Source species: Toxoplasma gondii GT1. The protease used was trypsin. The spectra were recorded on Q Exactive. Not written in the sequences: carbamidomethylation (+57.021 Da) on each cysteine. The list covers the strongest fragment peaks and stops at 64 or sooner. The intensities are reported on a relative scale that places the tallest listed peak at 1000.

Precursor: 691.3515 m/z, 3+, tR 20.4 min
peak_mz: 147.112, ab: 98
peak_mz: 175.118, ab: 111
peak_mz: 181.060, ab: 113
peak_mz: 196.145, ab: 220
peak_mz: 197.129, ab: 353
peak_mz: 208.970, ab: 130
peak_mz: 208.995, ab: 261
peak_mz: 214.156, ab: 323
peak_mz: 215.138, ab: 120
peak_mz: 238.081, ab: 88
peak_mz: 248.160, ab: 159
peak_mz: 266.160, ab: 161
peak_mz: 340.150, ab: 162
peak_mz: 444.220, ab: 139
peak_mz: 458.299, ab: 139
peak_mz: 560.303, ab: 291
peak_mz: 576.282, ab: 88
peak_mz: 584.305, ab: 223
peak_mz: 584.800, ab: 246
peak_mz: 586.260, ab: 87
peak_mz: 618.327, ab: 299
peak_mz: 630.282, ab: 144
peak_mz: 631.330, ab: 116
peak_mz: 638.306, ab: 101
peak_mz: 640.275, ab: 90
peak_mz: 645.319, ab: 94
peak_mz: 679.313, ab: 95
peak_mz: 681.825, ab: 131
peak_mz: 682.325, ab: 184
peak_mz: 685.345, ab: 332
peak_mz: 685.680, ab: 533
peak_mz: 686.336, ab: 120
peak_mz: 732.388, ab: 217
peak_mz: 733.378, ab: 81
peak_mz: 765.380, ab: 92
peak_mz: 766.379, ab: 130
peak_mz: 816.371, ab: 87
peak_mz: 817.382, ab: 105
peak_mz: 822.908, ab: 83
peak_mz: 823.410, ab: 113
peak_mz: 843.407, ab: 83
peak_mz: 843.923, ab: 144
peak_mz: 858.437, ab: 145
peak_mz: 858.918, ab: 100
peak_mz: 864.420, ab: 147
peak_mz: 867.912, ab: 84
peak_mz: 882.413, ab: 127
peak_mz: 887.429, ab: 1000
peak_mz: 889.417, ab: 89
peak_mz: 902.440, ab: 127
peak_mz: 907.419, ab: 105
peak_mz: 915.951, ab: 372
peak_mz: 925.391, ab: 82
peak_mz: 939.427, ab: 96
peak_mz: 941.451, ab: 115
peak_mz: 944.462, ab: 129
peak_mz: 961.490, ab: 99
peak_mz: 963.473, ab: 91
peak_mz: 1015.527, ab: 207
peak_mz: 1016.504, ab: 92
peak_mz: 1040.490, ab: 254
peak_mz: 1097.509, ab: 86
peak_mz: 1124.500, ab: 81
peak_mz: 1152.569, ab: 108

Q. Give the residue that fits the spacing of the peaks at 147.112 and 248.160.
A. The step is 101.048; threonine (T) has residue mass 101.048 and matches it.

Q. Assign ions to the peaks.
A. 147.112 is y1 +K, 248.160 is y2 +T, 458.299 is y4 +PL, 618.327 is y5 +C, 887.429 is y8 +PGD, 444.220 is y8++, 1015.527 is y9 +K, 1152.569 is y10 +H, 645.319 is y11++ +H, 822.908 is y14++ +NLQ, 858.437 is y15++ +A, 915.951 is y16++ +D, 963.473 is b17++, 907.419 is y16-NH3++, 340.150 is b3-NH3, 638.306 is b6-NH3, 765.380 is b7-H2O, 766.379 is b7-NH3, 902.440 is b8-H2O, 1040.490 is b9-NH3, 584.305 is b10-H2O++, 584.800 is b10-NH3++, 214.156 is a2, 685.345 is precursor-H2O+++, 685.680 is precursor-NH3+++, 197.129 is internal LT-H2O, 215.138 is internal LT, 266.160 is internal HK, 640.275 is internal PGDCPL, 823.410 is y14++ isotope

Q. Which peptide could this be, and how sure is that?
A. QIDANLQHHKPGDCPLTK (firm, 99%)

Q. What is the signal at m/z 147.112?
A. The identity of the m/z 147.112 peak is y1: the last residue (K), charge 1+.

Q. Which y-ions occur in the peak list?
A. y1, y2, y4, y5, y8, y9, y10, y11, y14, y15 and y16.

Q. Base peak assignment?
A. The signal at m/z 887.429 is annotated y8: the last 8 residues (PGDCPLTK), charge 1+.